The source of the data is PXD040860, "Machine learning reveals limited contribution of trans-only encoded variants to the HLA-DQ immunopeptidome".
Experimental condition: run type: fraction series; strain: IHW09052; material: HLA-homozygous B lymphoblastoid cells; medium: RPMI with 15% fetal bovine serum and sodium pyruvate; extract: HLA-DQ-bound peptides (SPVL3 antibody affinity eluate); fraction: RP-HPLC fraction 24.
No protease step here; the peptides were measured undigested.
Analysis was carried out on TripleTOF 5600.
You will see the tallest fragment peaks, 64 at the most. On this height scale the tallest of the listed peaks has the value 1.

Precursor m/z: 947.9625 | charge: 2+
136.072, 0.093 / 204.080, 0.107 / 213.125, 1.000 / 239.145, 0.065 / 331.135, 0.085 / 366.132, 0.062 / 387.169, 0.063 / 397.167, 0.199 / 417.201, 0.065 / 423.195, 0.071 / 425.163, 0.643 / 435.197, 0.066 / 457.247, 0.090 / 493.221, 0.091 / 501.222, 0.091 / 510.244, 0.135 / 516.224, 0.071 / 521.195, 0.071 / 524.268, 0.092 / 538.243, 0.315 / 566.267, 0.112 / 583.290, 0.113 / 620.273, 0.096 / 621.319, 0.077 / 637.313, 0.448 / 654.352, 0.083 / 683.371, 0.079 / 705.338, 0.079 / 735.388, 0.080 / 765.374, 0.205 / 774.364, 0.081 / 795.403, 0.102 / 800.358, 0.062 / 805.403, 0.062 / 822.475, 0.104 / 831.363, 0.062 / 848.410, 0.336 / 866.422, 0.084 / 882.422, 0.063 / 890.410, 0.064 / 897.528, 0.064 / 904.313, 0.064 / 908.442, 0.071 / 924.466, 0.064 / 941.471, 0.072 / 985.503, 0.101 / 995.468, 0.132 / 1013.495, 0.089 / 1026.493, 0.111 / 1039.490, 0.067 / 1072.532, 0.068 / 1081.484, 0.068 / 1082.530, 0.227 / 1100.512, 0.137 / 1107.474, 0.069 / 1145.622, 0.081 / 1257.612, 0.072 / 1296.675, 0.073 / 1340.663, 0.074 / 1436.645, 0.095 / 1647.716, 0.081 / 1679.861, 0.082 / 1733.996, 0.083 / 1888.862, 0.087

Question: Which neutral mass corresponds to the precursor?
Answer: Multiplying (m/z − 1.00728) by 2 gives a neutral mass of 1893.910 Da.

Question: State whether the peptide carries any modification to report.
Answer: Yes. Modification entry: acetylation on the N-terminus.

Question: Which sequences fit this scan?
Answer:
- (ac)-MNHIVQTFSPVNSGQPP | 0.99

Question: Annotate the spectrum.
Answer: y2 at 213.125, b3 at 425.163, b5 at 637.313, b7-H2O at 848.410, b4 at 538.243, b9-H2O at 1082.530, b6 at 765.374, a3 at 397.167, b9 at 1100.512, b8-H2O at 995.468, internal-PVNSGQ at 583.290, y8 at 795.403, b8 at 1013.495, b7 at 866.422, y13-NH3 at 1340.663, a9 at 1072.532, b16^2 at 890.410, y9 at 882.422